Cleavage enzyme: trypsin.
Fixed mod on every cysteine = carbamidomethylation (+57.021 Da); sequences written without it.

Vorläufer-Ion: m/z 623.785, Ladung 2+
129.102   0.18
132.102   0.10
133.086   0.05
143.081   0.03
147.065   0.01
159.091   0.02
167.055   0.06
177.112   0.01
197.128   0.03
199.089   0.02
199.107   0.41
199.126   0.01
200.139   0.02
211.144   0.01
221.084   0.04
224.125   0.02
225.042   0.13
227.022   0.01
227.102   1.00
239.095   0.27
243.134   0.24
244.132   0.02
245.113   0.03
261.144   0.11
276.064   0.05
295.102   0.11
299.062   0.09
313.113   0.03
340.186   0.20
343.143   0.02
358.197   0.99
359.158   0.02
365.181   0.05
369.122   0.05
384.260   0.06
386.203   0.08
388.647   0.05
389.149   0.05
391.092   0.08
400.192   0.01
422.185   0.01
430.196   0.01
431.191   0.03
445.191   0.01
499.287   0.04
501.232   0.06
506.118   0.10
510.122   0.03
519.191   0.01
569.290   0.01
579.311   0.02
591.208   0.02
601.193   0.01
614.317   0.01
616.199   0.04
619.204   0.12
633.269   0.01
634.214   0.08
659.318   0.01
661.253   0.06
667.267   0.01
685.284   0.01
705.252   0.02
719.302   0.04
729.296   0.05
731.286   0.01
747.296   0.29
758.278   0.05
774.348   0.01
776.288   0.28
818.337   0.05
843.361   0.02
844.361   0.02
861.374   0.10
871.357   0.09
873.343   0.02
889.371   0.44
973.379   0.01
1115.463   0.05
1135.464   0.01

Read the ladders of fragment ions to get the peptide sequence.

Taking the precursor at m/z 623.785 with its charge of 2+, we get a neutral mass of 1245.555 Da.

y-ion ladder, read starting at the C-terminus, from H2O plus a proton (19.018):
y1 132.102: +113.084 = L/I
y2 261.144: +129.042 = E
y3 358.197: +97.053 = P
How far from the last y ion to MH+? 888.37 = a gap that this step does not resolve

b series, reading in from the N-terminus, initial value a proton (1.007):
b2 143.081: +142.074 = possibly A + A
b4 386.203: +243.122 = a gap that may be D + K, or R + S (this step gives no order)
b5 501.232: +115.029 = D
b6 661.253: +160.021 = C(+57.02)
b7 776.288: +115.035 = D
b8 889.371: +113.083 = L/I
b10 1115.463: +226.092 = a gap that may be E + P (this step gives no order)
(MH+ - H2O) less the final b ion: 113.09 = L/I

Sequence with mass gaps: (142.074 Da)(243.122 Da)DCDLPEL. L = Leu or Ile.

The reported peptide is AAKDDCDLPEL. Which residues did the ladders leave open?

AA weighs 142.074, for the gap of 142.074.
KD weighs 243.122, for the gap of 243.122.
Whole peptide: calculated 1245.555 Da, measured 1245.555.

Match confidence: very strong, 99%
Identified fragments:
| m/z | ion |
|---|---|
| 227.102 | int. PE |
| 358.197 | y_3+ |
| 889.371 | b_8+ |
| 199.107 | int. PE-CO |
| 776.288 | b_7+ |
| 243.134 | y_2-H2O+ |
| 340.186 | y_3-H2O+ |
| 261.144 | y_2+ |
| 132.102 | y_1+ |
| 506.118 | int. DDCD |
| 861.374 | a_8+ |
| 871.357 | b_8-H2O+ |
| 391.092 | int. DDC |
| 386.203 | b_4+ |
| 661.253 | b_6+ |
| 501.232 | b_5+ |
| 389.149 | int. CDL |
| 276.064 | int. DC |
| 388.647 | b_7++ |
| 1115.463 | b_10+ |
| 758.278 | b_7-H2O+ |
| 143.081 | b_2+ |
| 359.158 | int. KDD |
| 200.139 | int. AK |
| 843.361 | y_7-H2O+ |
| 430.196 | int. AKDD |
| 445.191 | b_8++ |
| 211.144 | int. LP |
| 633.269 | a_6+ |